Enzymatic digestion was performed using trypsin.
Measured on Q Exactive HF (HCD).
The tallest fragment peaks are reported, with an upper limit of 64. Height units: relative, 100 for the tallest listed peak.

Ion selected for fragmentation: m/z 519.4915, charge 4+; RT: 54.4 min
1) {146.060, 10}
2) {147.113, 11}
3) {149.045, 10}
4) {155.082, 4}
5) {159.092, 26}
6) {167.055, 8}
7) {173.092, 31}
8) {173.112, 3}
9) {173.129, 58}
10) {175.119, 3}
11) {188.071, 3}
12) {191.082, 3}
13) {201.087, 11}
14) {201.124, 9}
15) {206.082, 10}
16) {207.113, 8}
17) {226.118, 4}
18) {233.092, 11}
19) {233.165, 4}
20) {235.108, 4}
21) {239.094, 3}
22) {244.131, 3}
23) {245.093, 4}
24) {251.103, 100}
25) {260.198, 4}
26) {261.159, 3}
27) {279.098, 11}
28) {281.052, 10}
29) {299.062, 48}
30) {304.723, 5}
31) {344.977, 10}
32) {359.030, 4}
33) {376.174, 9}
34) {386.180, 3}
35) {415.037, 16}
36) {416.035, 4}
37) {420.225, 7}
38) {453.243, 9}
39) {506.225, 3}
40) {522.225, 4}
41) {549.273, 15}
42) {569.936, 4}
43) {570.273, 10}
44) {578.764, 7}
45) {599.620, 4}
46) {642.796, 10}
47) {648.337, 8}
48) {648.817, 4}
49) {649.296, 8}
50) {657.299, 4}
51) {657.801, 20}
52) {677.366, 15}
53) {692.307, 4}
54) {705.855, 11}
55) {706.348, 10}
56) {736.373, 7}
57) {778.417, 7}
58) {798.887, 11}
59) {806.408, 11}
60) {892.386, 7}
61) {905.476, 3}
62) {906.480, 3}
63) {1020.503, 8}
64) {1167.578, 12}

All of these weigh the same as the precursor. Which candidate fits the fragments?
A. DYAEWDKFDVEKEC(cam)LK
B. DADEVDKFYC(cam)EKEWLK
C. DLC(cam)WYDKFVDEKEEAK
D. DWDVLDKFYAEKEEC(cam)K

Option A, DYAEWDKFDVEKEC(cam)LK. Matched b and y ions stand at 15 for A, 2 for B, 1 for C and 1 for D.

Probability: 0.99
Labelled peaks:
147.11  y1
159.09  imm W
251.10  a2
260.20  y2
279.10  b2
420.23  y3
453.24  y7(2+)
506.23  DKFD internal
549.27  y4
599.62  y14(3+)
648.34  y10(2+)
677.37  y5
705.86  y11(2+)
798.89  y12(2+)
806.41  y6
905.48  y7
906.48  y7 isotope
1020.50  y8
1167.58  y9